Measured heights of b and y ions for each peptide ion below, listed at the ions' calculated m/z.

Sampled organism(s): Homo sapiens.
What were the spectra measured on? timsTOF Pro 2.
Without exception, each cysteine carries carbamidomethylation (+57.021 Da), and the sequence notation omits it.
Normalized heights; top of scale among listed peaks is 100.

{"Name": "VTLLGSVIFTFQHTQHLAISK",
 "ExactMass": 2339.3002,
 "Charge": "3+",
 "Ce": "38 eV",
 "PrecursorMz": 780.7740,
 "mzs": [201.123, 347.229, 418.266, 427.292, 531.350, 581.820, 668.409, 670.413, 705.878, 722.403, 779.412, 783.497, 835.954, 836.956, 885.489, 897.515, 905.486, 929.005, 957.515, 1014.057, 1034.574, 1070.599, 1121.123, 1162.633, 1309.701, 1410.749, 1557.817],
 "intensities": [36, 54, 47, 30, 81, 61, 47, 54, 20, 45, 50, 37, 32, 53, 27, 14, 13, 41, 54, 100, 8, 17, 78, 50, 5, 6, 26],
 "ann": ["b2", "y3", "y4", "b4", "y5", "y10 2+", "y6", "b7", "y12 2+", "b13 2+", "y13 2+", "b8", "y14 2+", "b15 2+", "y15 2+", "y8", "b16 2+", "y16 2+", "y17 2+", "y18 2+", "y9", "y19 2+", "y20 2+", "y10", "y11", "y12", "y13"]}

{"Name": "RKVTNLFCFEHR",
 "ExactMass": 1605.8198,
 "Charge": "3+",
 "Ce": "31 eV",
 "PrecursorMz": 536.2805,
 "mzs": [312.178, 384.272, 441.220, 485.319, 504.740, 561.761, 588.289, 599.362, 612.285, 648.332, 712.446, 748.320, 895.388, 1008.472, 1019.545, 1122.515, 1223.563, 1450.726],
 "intensities": [36, 48, 71, 42, 37, 48, 41, 100, 44, 22, 38, 99, 62, 9, 36, 42, 39, 4],
 "ann": ["y2", "b3", "y3", "b4", "y7 2+", "y8 2+", "y4", "b5", "y9 2+", "b10 2+", "b6", "y5", "y6", "y7", "b8", "y8", "y9", "y11"]}

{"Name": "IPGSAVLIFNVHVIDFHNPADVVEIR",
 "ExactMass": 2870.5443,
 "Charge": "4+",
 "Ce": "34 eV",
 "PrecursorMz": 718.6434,
 "mzs": [525.303, 575.304, 615.382, 638.387, 730.409, 751.471, 801.446, 880.958, 898.499, 930.492, 987.513, 1012.542, 1061.047, 1117.589, 1174.131],
 "intensities": [42, 100, 40, 77, 43, 16, 8, 92, 64, 59, 67, 42, 73, 91, 52],
 "ann": ["b6", "y10 2+", "y5", "b7", "y6", "b8", "y7", "y15 2+", "y8", "y16 2+", "y17 2+", "y9", "y18 2+", "y19 2+", "y20 2+"]}

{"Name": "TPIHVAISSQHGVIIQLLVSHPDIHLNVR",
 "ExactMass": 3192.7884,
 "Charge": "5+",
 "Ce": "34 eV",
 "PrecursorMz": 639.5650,
 "mzs": [310.182, 376.232, 449.251, 482.272, 501.314, 548.319, 550.802, 586.315, 594.318, 614.825, 619.356, 638.373, 643.852, 664.359, 700.394, 720.902, 732.440, 751.457, 756.936, 777.444, 820.965, 841.473, 866.484, 877.507, 898.015, 934.049, 963.537, 1034.563, 1080.624, 1171.622, 1187.628, 1228.643, 1286.696],
 "intensities": [49, 40, 19, 38, 30, 25, 50, 26, 38, 36, 38, 24, 43, 49, 37, 33, 33, 28, 34, 100, 43, 74, 23, 15, 38, 55, 38, 32, 30, 27, 9, 5, 14],
 "ann": ["b6 2+", "y6 2+", "b4", "y8 2+", "y4", "b5", "y9 2+", "b11 2+", "y10 2+", "b12 2+", "b6", "y5", "y11 2+", "b13 2+", "y12 2+", "b14 2+", "b7", "y6", "y13 2+", "b15 2+", "y14 2+", "b16 2+", "y7", "y15 2+", "b17 2+", "y16 2+", "y8", "b10", "y19 2+", "b11", "y10", "b12", "y11"]}

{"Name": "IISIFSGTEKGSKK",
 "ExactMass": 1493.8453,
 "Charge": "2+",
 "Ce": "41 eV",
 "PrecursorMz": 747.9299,
 "mzs": [547.356, 574.360, 676.399, 777.446, 834.468, 921.500, 1068.568, 1181.652, 1268.684, 1348.747],
 "intensities": [41, 31, 100, 37, 15, 54, 43, 69, 7, 7],
 "ann": ["y5", "b5", "y6", "y7", "y8", "y9", "y10", "y11", "y12", "b13"]}